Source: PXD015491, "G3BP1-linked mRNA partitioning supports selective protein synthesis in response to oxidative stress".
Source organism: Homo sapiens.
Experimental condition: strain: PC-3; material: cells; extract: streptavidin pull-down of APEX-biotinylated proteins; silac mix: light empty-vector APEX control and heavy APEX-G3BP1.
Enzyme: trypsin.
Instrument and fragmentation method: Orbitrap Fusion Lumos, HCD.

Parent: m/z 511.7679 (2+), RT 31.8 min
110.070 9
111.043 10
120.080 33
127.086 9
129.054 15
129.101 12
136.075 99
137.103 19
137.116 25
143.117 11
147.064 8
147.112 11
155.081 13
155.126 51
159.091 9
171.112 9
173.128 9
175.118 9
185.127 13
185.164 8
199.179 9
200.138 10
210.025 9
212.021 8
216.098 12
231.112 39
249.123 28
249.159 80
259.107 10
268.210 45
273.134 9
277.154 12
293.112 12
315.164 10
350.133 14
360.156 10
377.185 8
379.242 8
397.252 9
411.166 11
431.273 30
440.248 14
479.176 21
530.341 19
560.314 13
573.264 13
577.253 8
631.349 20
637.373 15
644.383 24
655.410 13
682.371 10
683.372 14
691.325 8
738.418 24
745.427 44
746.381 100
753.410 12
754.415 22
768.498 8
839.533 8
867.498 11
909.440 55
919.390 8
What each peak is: 155.13 is y_1 +K[+8.0142]; 268.21 is y_2 +L; 397.25 is y_3 +E; 560.31 is y_4 +Y; 631.35 is y_5 +A; 746.38 is y_6 +D; 909.44 is y_7 +Y; 277.15 is b_2 +LY; 137.12 is y_1-H2O; 379.24 is y_3-H2O; 249.16 is a_2; 350.13 is internal YDA; 479.18 is internal DAYE; 136.08 is immonium Y
Peptide: LYDAYELK[+8.0142]
Certainty: confident
Theoretical neutral mass: 1021.5212 Da
Error: +0.1 ppm
Matched intensity: 44%
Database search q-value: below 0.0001
From protein: Annexin A5 (ANXA5, P08758)
Location: 90-97
Protein's organism: Homo sapiens
Order not shown by the fragments: none